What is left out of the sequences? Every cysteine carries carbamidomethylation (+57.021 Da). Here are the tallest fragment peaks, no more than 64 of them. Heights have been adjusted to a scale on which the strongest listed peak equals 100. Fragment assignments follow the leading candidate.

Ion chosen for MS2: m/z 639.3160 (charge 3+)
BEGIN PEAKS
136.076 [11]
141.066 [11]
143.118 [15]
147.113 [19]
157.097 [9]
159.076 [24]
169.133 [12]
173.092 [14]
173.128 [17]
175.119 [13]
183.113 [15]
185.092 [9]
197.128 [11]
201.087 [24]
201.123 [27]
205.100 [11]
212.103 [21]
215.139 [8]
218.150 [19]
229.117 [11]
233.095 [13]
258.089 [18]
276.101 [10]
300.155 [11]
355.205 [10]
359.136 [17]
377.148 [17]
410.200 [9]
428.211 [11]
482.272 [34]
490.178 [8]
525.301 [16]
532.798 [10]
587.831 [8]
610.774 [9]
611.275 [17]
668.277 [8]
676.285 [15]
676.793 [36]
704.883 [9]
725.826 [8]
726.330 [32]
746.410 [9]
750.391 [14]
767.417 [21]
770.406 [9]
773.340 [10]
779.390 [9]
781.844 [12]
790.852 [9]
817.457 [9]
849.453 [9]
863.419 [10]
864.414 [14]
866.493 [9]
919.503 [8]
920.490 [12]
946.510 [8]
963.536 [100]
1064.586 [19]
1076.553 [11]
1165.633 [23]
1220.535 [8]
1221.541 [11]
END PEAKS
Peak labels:
m/z 147.113: y1 +K
m/z 218.150: y2 +A
m/z 355.205: y3 +H
m/z 767.417: y7
m/z 866.493: y8 +V
m/z 963.536: y9 +P
m/z 482.272: y9²⁺
m/z 1064.586: y10 +T
m/z 532.798: y10²⁺
m/z 1165.633: y11 +T
m/z 704.883: y14²⁺ +GSV
m/z 770.406: y15²⁺ +M
m/z 276.101: b3 +GSM
m/z 377.148: b4 +T
m/z 201.123: y2-NH3
m/z 750.391: y7-NH3
m/z 849.453: y8-NH3
m/z 946.510: y9-NH3
m/z 258.089: b3-H2O
m/z 359.136: b4-H2O
m/z 490.178: b5-H2O
m/z 169.133: PV-CO internal
m/z 197.128: PV internal
m/z 205.100: MT-CO internal
m/z 233.095: MT internal
m/z 300.155: TTP internal
Top candidate: GSMTMGSVTTPVQGNLHAK
ID confidence: very high
Competing matches: none close
Chemical formula: C79H134N24O27S2; Matched intensity: 48%; Observed mass: 1914.926 Da; Order taken from the database: G1-M3, G6-V8, Q13-L16

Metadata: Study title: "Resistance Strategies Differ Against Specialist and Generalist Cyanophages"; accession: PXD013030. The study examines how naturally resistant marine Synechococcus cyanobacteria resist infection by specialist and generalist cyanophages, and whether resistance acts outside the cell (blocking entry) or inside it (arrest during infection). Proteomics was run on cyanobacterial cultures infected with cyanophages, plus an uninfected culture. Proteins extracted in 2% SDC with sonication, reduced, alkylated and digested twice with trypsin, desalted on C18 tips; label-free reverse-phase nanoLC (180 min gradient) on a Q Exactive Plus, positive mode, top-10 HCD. The sample: organism: Synechococcus; treatment: cyanophage infection. The digestion used trypsin. Fragmentation by HCD.